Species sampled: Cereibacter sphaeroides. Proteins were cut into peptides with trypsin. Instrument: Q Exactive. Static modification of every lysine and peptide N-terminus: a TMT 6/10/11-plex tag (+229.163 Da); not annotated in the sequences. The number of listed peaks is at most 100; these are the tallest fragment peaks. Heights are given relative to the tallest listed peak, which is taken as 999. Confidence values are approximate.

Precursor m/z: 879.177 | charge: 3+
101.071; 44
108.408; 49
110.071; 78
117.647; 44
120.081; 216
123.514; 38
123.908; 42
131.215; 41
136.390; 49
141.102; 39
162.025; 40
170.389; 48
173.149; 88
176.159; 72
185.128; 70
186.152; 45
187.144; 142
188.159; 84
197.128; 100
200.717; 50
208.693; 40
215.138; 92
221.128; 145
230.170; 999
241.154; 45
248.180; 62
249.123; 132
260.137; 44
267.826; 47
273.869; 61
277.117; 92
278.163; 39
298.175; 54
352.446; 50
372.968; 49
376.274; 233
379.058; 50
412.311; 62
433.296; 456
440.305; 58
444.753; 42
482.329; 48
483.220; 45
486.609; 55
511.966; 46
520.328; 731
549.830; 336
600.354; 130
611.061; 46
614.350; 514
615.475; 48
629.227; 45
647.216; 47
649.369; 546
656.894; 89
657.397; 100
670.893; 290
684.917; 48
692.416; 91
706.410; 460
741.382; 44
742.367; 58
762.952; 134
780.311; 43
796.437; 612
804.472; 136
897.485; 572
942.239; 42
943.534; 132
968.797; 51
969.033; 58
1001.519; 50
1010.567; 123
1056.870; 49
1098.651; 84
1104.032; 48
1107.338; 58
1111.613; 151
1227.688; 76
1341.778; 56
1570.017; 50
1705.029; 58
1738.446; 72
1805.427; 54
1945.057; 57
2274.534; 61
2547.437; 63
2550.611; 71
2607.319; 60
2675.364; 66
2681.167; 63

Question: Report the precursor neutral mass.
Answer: By the relation M = (m/z − 1.00728) × 3, M is 2634.509 Da.

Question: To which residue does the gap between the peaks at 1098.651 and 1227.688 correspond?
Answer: That is a gap of 129.037, so it matches glutamate (E) (residue mass 129.043).

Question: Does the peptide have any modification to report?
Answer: No.

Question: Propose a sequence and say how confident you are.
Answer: PLKEGDEIALTLTFESGK 0.99

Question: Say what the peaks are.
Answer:
- Imm-F, 120.081
- int. IA, 185.128
- int. LT-28, 187.144
- int. LT-18, 197.128
- int. LT, 215.138
- int. TF-28, 221.128
- whole tag, 230.170
- int. TF, 249.123
- int. FE, 277.117
- y(1), 376.274
- a(2), 412.311
- y(2), 433.296
- b(2), 440.305
- y(3), 520.328
- b(6)^2, 549.830
- b(7)^2, 614.350
- y(4), 649.369
- b(8)^2, 670.893
- b(9)^2, 706.410
- b(10)^2, 762.952
- y(5), 796.437
- b(11)-18^2, 804.472
- y(6), 897.485
- y(7), 1010.567
- b(6), 1098.651
- y(8), 1111.613
- b(7), 1227.688

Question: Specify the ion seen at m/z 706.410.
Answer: The ion at m/z 706.410 is b(9)^2, corresponding to the first 9 residues (PLKEGDEIA), charge 2+.

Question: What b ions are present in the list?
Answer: b2, b6, b7, b8, b9 and b10.

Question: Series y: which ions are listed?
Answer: y1, y2, y3, y4, y5, y6, y7 and y8.